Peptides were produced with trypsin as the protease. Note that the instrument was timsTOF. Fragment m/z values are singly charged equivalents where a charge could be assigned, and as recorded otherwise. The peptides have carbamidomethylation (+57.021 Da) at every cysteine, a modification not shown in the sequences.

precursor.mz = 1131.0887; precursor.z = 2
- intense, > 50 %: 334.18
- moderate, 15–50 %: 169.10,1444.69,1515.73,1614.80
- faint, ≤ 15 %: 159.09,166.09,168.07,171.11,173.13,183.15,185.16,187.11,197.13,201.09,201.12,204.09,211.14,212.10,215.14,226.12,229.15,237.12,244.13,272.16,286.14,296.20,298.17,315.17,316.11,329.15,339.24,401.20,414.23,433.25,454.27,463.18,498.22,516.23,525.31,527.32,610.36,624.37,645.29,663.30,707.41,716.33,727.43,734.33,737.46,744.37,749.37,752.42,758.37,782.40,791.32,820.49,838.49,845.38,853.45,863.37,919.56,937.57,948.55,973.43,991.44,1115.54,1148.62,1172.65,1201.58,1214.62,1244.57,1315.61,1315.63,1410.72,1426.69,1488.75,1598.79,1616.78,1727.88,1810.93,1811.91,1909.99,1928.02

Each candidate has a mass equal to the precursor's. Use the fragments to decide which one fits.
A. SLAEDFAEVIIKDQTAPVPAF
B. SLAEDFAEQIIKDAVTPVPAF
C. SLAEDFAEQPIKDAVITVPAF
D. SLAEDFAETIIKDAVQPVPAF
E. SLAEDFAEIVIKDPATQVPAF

Result: C, SLAEDFAEQPIKDAVITVPAF. Per candidate, the matched b and y ions number 12 for A, 13 for B, 19 for C, 12 for D and 12 for E.

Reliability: secure, 99%
Peak labels: {"166.09": "y1", "237.12": "y2", "334.18": "y3", "433.25": "y4", "201.12": "b2", "272.16": "b3", "401.20": "b4", "516.23": "b5", "663.30": "b6", "734.33": "b7", "863.37": "b8", "991.44": "b9", "1201.58": "b11", "1444.69": "b13", "1515.73": "b14", "758.37": "b14^2", "1614.80": "b15", "1727.88": "b16", "1928.02": "b18", "498.22": "b5-18", "645.29": "b6-18", "716.33": "b7-18", "845.38": "b8-18", "973.43": "b9-18", "1426.69": "b13-18", "749.37": "b14-18^2", "1810.93": "b17-18", "1811.91": "b17-17", "1909.99": "b18-18", "173.13": "a2", "169.10": "internal PA", "171.11": "internal AV", "183.15": "internal PI-28", "197.13": "internal VP", "201.09": "internal AE", "211.14": "internal PI", "215.14": "internal IT", "226.12": "internal QP", "244.13": "internal KD", "286.14": "internal DAV", "315.17": "internal KDA", "316.11": "internal AED", "329.15": "internal AEQ", "339.24": "internal PIK", "414.23": "internal KDAV", "454.27": "internal PIKD", "463.18": "internal AEDF", "525.31": "internal PIKDA", "624.37": "internal PIKDAV"}